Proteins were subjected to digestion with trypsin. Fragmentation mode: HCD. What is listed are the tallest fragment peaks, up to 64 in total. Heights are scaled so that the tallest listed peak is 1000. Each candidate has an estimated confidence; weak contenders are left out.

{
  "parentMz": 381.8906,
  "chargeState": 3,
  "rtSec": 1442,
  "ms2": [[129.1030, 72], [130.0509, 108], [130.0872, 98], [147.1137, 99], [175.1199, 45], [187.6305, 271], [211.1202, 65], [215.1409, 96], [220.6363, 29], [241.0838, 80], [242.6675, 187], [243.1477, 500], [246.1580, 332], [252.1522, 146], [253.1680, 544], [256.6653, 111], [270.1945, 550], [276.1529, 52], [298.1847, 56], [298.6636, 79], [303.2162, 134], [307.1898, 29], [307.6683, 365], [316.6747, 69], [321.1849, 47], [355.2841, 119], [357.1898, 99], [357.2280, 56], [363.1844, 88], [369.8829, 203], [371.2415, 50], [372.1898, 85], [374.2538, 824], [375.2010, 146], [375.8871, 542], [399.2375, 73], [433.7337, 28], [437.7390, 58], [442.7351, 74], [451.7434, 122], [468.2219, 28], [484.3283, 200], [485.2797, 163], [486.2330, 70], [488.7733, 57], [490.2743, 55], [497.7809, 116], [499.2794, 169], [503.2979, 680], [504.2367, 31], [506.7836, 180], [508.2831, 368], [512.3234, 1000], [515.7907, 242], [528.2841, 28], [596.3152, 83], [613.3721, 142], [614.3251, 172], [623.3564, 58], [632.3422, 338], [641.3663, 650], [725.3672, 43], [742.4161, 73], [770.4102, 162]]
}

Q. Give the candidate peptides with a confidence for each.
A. LRLEEEARK
P(correct): 0.99

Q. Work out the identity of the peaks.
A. 129.1030 is y1-H2O | 130.0872 is y1-NH3 | 147.1137 is y1 | 187.6305 is y3^2 | 243.1477 is y4-H2O^2 | 252.1522 is y4^2 | 253.1680 is b2-NH3 | 256.6653 is b4^2 | 270.1945 is b2 | 303.2162 is y2 | 307.6683 is y5-H2O^2 | 316.6747 is y5^2 | 321.1849 is b5^2 | 355.2841 is a3 | 357.1898 is int EAR | 357.2280 is y3-NH3 | 372.1898 is y6-H2O^2 | 374.2538 is y3 | 375.8871 is precursor-H2O^3 | 399.2375 is int RLE | 437.7390 is y7^2 | 484.3283 is a4 | 486.2330 is int EEAR | 490.2743 is b8-H2O^2 | 499.2794 is b8^2 | 503.2979 is y4 | 506.7836 is y8-H2O^2 | 512.3234 is b4 | 515.7907 is y8^2 | 528.2841 is int RLEE | 613.3721 is a5 | 614.3251 is y5-H2O | 623.3564 is b5-H2O | 632.3422 is y5 | 641.3663 is b5 | 742.4161 is a6 | 770.4102 is b6

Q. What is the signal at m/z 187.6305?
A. The m/z 187.6305 peak is y3^2, meaning the last 3 residues (ARK), charge 2+.

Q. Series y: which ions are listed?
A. y1, y2, y3, y4, y5, y7 and y8.